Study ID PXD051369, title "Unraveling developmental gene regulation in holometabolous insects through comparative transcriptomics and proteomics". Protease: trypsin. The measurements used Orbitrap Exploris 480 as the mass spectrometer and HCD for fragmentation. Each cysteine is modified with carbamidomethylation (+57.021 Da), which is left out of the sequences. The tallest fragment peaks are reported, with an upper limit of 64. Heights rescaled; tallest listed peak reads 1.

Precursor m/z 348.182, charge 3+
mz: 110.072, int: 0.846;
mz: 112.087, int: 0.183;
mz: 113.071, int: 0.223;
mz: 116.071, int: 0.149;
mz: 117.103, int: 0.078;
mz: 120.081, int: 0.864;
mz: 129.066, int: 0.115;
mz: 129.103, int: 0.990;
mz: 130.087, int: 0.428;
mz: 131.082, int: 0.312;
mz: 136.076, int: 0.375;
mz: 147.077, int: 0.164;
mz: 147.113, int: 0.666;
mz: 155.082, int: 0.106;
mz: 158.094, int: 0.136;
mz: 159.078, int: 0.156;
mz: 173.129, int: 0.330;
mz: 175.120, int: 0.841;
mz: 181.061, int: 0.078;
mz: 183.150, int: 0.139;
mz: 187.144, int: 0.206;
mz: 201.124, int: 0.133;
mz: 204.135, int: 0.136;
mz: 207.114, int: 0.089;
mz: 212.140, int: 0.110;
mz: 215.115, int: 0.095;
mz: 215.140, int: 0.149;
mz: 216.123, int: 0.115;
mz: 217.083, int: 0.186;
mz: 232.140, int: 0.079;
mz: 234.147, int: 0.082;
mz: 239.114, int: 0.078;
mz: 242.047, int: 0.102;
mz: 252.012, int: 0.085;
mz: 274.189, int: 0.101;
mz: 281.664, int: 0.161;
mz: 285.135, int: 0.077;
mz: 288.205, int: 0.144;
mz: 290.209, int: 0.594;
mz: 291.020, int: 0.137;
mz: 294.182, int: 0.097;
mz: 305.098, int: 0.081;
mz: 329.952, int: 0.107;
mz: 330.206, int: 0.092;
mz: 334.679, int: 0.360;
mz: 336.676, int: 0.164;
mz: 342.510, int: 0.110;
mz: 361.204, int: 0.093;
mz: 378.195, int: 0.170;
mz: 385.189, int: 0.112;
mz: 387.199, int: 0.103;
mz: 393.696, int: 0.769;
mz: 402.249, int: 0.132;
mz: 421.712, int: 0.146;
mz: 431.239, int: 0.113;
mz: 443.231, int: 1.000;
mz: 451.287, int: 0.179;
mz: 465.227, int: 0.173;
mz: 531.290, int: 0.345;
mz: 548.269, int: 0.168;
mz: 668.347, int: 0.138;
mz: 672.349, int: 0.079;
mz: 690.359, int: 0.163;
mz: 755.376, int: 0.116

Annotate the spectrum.
- y_1 +R, 175.120
- y_2 +V, 274.189
- y_3 +Q, 402.249
- y_4 +E, 531.290
- y_5 +H, 668.347
- y_5(2+), 334.679
- y_6 +S, 755.376
- y_6(2+), 378.195
- y_7(2+) +S, 421.712
- y_8(2+) +S, 465.227
- b_2 +LS, 201.124
- y_1-NH3, 158.094
- a_2, 173.129
- precursor-NH3(3+), 342.510
- imm(H), 110.072
- imm(R-NH3), 112.087

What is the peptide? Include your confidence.
LSSSHEQVR [firm, 99%]

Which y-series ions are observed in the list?
y1, y2, y3, y4, y5, y6, y7 and y8.